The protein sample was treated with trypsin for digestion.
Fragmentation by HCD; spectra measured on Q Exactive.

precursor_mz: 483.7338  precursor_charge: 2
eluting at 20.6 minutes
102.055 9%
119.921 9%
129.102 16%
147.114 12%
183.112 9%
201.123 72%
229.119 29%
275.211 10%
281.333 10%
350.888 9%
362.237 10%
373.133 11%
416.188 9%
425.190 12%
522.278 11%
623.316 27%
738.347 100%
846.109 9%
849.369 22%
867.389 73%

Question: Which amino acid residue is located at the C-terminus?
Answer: Lysine, K.

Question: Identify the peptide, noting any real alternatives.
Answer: VEDTC[Carbamidomethyl]SKK
Certainty: near certain, 99%

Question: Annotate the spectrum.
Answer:
m/z 147.114: y1
m/z 275.211: y2
m/z 362.237: y3
m/z 522.278: y4
m/z 623.316: y5
m/z 738.347: y6
m/z 867.389: y7
m/z 229.119: b2
m/z 129.102: y1-18
m/z 849.369: y7-18
m/z 425.190: y7-18(2+)
m/z 201.123: a2
m/z 102.055: imm E

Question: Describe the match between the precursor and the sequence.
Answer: Error +4.4 ppm vs. calculated m/z 483.7317.

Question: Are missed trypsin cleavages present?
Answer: 1, after K7.

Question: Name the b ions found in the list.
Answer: b2.

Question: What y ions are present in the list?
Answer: y1, y2, y3, y4, y5, y6 and y7.